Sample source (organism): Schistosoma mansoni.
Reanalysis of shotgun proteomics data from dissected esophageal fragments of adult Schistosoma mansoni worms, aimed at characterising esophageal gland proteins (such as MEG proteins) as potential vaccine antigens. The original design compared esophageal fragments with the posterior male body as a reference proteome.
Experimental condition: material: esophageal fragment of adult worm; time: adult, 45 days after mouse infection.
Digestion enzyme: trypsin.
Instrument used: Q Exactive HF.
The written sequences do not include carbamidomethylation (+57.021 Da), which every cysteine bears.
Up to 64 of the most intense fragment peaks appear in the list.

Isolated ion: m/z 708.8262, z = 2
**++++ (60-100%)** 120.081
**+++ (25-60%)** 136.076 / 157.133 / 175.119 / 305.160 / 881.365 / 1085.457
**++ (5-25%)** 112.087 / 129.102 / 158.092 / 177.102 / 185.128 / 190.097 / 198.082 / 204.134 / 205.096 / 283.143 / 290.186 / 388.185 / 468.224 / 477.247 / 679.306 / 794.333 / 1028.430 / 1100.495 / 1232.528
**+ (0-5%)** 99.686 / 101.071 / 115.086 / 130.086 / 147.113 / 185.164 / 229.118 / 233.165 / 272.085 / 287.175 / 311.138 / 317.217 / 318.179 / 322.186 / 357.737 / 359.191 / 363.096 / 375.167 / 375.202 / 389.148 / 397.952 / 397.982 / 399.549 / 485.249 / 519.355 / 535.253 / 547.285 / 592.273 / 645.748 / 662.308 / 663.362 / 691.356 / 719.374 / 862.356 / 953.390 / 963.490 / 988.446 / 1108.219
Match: AIFGFSDSDCIGK, secure
Mods: only the fixed ones
Theoretical neutral mass: 1415.6391 Da
Explained intensity: 54%
Bond coverage: 11 of 12
Source protein: Tryptophan--tRNA ligase, cytoplasmic (G4VC69)
Position in protein: 202-214
Annotated peaks: y_1 147.11; y_2 204.13; y_3 317.22; y_4 477.25; y_5 592.27; y_6 679.31; y_7 794.33; y_8 881.37; y_9 1028.43; y_10 1085.46; y_11 1232.53; b_2 185.13; y_1-H2O 129.10; y_1-NH3 130.09; a_2 157.13; internal FG-CO 177.10; internal FG 205.10; internal IFG 318.18; internal SDC 363.10; internal DCI 389.15; F immonium 120.08